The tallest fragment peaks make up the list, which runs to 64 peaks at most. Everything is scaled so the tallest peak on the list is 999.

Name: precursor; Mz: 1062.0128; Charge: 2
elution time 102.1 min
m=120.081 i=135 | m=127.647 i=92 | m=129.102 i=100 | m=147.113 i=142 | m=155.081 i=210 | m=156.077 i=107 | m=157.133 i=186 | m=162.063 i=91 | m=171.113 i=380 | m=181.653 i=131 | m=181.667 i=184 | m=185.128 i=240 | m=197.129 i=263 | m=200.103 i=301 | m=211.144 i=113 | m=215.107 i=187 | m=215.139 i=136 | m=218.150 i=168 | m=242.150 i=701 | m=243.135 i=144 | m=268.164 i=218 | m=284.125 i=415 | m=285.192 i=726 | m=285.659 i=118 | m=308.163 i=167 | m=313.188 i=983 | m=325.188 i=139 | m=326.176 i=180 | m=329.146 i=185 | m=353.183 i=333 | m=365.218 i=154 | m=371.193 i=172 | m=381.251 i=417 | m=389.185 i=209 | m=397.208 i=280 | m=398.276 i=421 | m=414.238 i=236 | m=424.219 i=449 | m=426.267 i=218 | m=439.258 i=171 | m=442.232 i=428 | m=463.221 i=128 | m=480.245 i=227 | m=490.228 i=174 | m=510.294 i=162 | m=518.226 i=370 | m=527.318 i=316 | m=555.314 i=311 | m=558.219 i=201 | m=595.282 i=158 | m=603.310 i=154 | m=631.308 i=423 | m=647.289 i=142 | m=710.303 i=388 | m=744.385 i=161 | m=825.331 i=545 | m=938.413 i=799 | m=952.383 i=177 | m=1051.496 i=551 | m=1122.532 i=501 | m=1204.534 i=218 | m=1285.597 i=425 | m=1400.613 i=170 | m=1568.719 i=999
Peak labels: 147.113 (y1 +K); 218.150 (y2 +A); 365.218 (y3 +F); 480.245 (y4 +D); 710.303 (y6 +DD); 825.331 (y7 +D); 938.413 (y8 +L); 1051.496 (y9 +L); 1122.532 (y10 +A); 1285.597 (y11 +Y); 1400.613 (y12 +D); 1568.719 (y14 +PA); 171.113 (b2 +LG); 242.150 (b3 +A); 313.188 (b4 +A); 426.267 (b5 +L); 555.314 (b6 +E); 129.102 (y1-H2O); 463.221 (y4-NH3); 285.192 (a4); 398.276 (a5); 527.318 (a6); 157.133 (int AL-CO); 185.128 (int AL); 200.103 (int GAA); 215.139 (int LE-CO); 243.135 (int LE); 284.125 (int PAD); 518.226 (int PADYA); 631.308 (int PADYAL); 120.081 (imm F)
Proposed sequence: LGAALEPADYALLDDDDFAK (0.99)
Mods: none
Share of listed intensity explained: 64%
Bonds covered: 16 of 19
Protein: Proline--tRNA ligase (proS, P9WFT9)
Taxon: Mycobacterium tuberculosis
Neutral mass: 2122.011 Da
Residues the ladder does not order: L1-G2, P7-A8

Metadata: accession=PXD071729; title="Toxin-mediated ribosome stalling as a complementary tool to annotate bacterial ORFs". Source organism: Mycobacterium tuberculosis H37Rv. Proteins were subjected to digestion with trypsin. The peptides were measured on Orbitrap Eclipse.